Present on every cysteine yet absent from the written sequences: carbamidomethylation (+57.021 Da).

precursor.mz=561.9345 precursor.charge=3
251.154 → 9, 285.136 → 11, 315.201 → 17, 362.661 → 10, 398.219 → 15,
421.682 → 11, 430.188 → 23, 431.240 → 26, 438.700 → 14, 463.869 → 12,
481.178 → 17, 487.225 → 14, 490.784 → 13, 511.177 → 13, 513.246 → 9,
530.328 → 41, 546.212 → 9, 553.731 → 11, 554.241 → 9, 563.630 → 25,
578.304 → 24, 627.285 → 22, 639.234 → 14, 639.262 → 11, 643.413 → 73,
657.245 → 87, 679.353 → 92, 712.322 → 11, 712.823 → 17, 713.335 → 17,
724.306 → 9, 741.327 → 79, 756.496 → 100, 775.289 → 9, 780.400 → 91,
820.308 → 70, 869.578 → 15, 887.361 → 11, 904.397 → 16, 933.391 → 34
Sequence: FLHDNNYTTFHFK
Reliability: high
PTMs: none
Monoisotopic mass: 1682.7841 Da
Precursor mass error: -1.5 ppm
Matched intensity: 43%
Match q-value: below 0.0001
Neutral mass: 1682.782 Da
Stretches of unproven order: F1-L2, H11-K13
Peak identities: 362.661 [b6-NH3++] | 398.219 [b3+] | 431.240 [y3+] | 481.178 [internal HDNN] | 487.225 [internal TTFH] | 513.246 [b4+] | 578.304 [y4+] | 627.285 [b5+] | 679.353 [y5+] | 712.322 [y11++] | 712.823 [y11++ iso1] | 713.335 [a6+] | 724.306 [b6-NH3+] | 741.327 [b6+] | 780.400 [y6+] | 887.361 [b7-NH3+] | 904.397 [b7+]

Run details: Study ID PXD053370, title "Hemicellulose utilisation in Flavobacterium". The biological source of the sample is Flavobacterium sp. F52. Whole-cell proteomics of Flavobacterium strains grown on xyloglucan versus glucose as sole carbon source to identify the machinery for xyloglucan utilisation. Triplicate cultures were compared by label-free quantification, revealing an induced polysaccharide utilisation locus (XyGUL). Recorded for this sample: strain: DSM2064 (UW101); material: whole cells; medium: minimal A medium with xyloglucan. Proteolytic enzyme: trypsin. Analysis was carried out on Orbitrap Fusion.